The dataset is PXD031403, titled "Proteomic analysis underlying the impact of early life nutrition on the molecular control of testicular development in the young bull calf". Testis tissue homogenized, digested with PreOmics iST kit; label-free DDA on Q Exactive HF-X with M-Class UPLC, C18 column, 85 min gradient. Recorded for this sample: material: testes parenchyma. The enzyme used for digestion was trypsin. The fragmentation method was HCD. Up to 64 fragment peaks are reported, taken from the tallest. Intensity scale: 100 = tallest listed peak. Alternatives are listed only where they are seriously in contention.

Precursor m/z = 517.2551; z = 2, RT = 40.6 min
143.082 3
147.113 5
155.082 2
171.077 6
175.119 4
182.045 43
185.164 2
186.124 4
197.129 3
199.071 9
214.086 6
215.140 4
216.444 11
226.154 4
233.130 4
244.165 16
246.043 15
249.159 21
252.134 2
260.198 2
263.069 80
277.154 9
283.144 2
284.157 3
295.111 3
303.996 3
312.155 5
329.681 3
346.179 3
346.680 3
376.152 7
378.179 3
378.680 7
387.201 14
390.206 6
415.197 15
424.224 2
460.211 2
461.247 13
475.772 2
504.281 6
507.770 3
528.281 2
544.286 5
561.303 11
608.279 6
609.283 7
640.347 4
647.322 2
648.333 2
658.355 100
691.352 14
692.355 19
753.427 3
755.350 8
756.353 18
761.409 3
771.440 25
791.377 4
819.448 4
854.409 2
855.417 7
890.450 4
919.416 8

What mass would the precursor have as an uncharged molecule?
Multiplying (m/z − 1.00728) by 2 gives a neutral mass of 1032.496 Da.

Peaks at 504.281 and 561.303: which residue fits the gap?
The distance between the peaks is 57.022, which fits the residue mass of glycine (G), 57.021.

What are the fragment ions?
147.113 -> y1 +K | 244.165 -> y2 +P | 504.281 -> y4 +PY | 561.303 -> y5 +G | 658.355 -> y6 +P | 329.681 -> y6++ | 771.440 -> y7 +L | 263.069 -> b2 +DM[+15.9949] | 376.152 -> b3 +L | 226.154 -> y2-H2O | 390.206 -> y3-NH3 | 199.071 -> b2-CH4SO | 312.155 -> b3-CH4SO | 155.082 -> internal-PG | 252.134 -> internal-PGP | 415.197 -> internal-PGPY

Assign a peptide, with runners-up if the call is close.
* DM[+15.9949]LPGPYPK	confident, 99%
Another precursor seems to contribute: IYFM[+15.9949]AGASR, 2+, precursor 516.25. Ions: 175.119 -> y1 | 277.154 -> b2 | 424.224 -> b3 | 461.247 -> y5 | 608.279 -> y6 | 755.350 -> y7